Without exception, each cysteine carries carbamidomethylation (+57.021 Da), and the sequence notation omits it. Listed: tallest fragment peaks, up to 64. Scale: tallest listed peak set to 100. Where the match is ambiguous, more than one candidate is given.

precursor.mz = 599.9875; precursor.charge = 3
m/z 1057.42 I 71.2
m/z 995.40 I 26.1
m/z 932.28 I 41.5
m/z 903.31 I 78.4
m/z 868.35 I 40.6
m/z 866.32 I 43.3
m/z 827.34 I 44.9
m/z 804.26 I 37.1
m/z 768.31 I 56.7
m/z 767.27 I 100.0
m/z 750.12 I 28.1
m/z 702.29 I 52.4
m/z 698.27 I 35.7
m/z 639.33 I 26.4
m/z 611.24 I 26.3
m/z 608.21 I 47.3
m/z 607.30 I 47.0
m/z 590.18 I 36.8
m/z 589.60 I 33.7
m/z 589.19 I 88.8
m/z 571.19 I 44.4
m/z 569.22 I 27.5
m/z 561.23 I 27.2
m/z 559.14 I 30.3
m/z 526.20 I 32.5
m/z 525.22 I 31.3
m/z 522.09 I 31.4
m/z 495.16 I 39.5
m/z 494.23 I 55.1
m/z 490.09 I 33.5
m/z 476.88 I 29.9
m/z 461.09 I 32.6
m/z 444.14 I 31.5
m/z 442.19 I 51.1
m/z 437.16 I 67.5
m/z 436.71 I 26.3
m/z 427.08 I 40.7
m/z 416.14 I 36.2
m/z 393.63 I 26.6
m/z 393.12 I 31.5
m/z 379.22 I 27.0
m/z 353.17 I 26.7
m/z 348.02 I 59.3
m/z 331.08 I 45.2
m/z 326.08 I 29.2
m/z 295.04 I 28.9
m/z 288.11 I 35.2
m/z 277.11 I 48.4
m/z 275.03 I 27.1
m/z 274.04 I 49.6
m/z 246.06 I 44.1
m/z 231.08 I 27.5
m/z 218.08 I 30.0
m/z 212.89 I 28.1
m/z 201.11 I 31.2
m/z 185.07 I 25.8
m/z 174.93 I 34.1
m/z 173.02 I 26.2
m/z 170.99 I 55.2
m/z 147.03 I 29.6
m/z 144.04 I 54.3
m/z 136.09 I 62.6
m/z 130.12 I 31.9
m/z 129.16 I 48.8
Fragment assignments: imm. Y 136.09; y1 147.03; y2 218.08; b5++ 295.04; y3 331.08; b3-H2O 353.17; b7-NH3++ or b7-H2O++ 393.63; b4 442.19; y4 494.23; a5 561.23; b5-H2O 571.19; b5 589.19; y5 607.30; b6 702.29; y6 767.27; y6 isotope 768.31; y7 866.32; b8 932.28; y8 995.40
Suggested sequence: KLEAM[+15.9949]LTEVCIYLAK
Probability correct: 0.99
Modifications: oxidation on M5 | Molecular formula: C80H136N18O24S2 | Precursor error: -0.5 ppm | Bonds covered: 11 of 14 | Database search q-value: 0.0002 | Observed mass: 1796.941 Da | Order not fixed by the main ion series: K1-A4

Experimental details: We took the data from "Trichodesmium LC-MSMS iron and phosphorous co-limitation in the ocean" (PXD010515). The biological material was derived from Trichodesmium erythraeum IMS101. The sample: strain: IMS101. The digestion used trypsin. Measured on Orbitrap Fusion. Expect fragment mass errors of up to 0.5 m/z.